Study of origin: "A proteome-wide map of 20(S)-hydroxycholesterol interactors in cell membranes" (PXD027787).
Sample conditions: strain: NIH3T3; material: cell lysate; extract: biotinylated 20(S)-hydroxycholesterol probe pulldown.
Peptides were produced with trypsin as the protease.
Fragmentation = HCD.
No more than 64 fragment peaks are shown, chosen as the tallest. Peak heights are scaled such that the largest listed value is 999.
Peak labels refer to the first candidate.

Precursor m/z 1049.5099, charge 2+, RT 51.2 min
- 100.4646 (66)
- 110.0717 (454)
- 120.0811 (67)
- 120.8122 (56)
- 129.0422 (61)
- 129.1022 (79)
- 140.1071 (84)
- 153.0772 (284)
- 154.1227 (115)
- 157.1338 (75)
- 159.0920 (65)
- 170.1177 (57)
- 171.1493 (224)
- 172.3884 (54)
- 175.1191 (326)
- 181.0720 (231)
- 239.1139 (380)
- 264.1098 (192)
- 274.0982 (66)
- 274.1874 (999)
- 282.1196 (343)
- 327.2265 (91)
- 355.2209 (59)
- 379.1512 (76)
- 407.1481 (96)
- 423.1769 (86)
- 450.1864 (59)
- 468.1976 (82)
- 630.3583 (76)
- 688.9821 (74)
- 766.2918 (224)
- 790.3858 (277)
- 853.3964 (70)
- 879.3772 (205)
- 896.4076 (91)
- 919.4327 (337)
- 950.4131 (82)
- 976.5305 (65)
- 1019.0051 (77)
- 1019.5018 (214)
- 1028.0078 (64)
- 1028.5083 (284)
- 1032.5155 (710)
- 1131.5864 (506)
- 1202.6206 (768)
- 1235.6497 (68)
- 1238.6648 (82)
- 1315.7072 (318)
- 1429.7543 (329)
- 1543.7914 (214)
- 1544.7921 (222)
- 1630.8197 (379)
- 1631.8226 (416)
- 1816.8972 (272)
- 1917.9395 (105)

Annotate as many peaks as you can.
175.12 = y1 +R, 274.19 = y2 +V, 630.36 = y5 +LQD, 790.39 = y6 +C(cam), 919.43 = y7 +E, 1032.52 = y8 +L, 1131.59 = y9 +V, 1202.62 = y10 +A, 1315.71 = y11 +L, 1429.75 = y12 +N, 1543.79 = y13 +N, 1630.82 = y14 +S, 1816.90 = y15 +W, 1917.94 = y16 +T, 181.07 = b1 +(carb)-H, 282.12 = b2 +T, 468.20 = b3 +W, 896.41 = b7, 264.11 = b2-H2O, 450.19 = b3-H2O, 766.29 = b6-NH3, 879.38 = b7-NH3, 950.41 = b8-NH3, 153.08 = a1, 110.07 = imm. H, 159.09 = imm. W, 1544.79 = y13 isotope, 1631.82 = y14 isotope

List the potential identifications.
(carb)-HTWSNNLAVLEC(cam)LQDVR [90%]

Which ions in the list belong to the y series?
y1, y2, y5, y6, y7, y8, y9, y10, y11, y12, y13, y14, y15 and y16.

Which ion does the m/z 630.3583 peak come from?
The peak at m/z 630.3583 is y5: the last 5 residues (LQDVR), charge 1+.

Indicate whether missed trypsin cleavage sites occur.
None present.

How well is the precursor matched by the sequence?
The calculated m/z comes out at 1049.5104, for an error of -0.4 ppm.